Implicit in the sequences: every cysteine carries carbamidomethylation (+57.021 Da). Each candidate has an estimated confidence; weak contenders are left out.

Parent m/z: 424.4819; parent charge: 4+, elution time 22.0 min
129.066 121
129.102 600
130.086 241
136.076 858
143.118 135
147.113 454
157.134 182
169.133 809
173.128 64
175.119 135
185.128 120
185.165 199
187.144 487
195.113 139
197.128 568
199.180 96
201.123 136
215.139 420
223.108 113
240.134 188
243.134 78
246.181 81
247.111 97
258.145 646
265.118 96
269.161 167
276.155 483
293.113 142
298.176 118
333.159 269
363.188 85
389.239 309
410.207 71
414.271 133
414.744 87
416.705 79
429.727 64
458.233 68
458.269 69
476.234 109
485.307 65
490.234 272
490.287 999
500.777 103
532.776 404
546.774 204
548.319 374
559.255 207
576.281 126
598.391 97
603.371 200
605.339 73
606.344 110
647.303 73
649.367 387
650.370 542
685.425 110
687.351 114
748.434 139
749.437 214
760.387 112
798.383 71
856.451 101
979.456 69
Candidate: KGM(+15.99)PEKYEIITLEK (confidence 0.99)
Calculated mass: 1693.8961 Da; Error: +1.4 ppm; Share of listed intensity explained: 44%; Backbone bonds with an ion: 9 of 13; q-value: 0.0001; Protein: Acetylornithine aminotransferase (argD, A3DGK8); Protein positions: 124-137; Precursor neutral mass: 1693.898 Da; Residues the ladder does not order: K1-M3, P4-E5, Y7-E8
Marked peaks:
129.066 121 ?
129.102 600 y1-H2O
130.086 241 y1-NH3
136.076 858 immonium Y
143.118 135 ?
147.113 454 y1
157.134 182 ?
169.133 809 ?
173.128 64 ?
175.119 135 ?
185.128 120 ?
185.165 199 ?
187.144 487 ?
195.113 139 ?
197.128 568 ?
199.180 96 ?
201.123 136 ?
215.139 420 ?
223.108 113 ?
240.134 188 ?
243.134 78 ?
246.181 81 ?
247.111 97 ?
258.145 646 y2-H2O
265.118 96 ?
269.161 167 b3-CH4SO
276.155 483 y2
293.113 142 ?
298.176 118 ?
333.159 269 b3
363.188 85 ?
389.239 309 y3
410.207 71 ?
414.271 133 ?
414.744 87 y7-NH3^2
416.705 79 b7-H2O^2
429.727 64 ?
458.233 68 ?
458.269 69 ?
476.234 109 ?
485.307 65 ?
490.234 272 b8^2
490.287 999 y4
500.777 103 ?
532.776 404 ?
546.774 204 b9^2
548.319 374 ?
559.255 207 b5
576.281 126 ?
598.391 97 ?
603.371 200 y5
605.339 73 ?
606.344 110 ?
647.303 73 internal-PEKYE
649.367 387 ?
650.370 542 ?
685.425 110 ?
687.351 114 b6
748.434 139 ?
749.437 214 ?
760.387 112 internal-PEKYEI
798.383 71 ?
856.451 101 ?
979.456 69 b8

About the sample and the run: Sample details: organism: SEM1b microbial consortium (Ruminiclostridium thermocellum, Coprothermobacter proteolyticus, Methanothermobacter thermautotrophicus and others); material: cells from culture; medium: spruce cellulose medium; time: 23 h. The proteins underwent trypsin digestion. The spectra come from Q Exactive, and fragmentation was by HCD.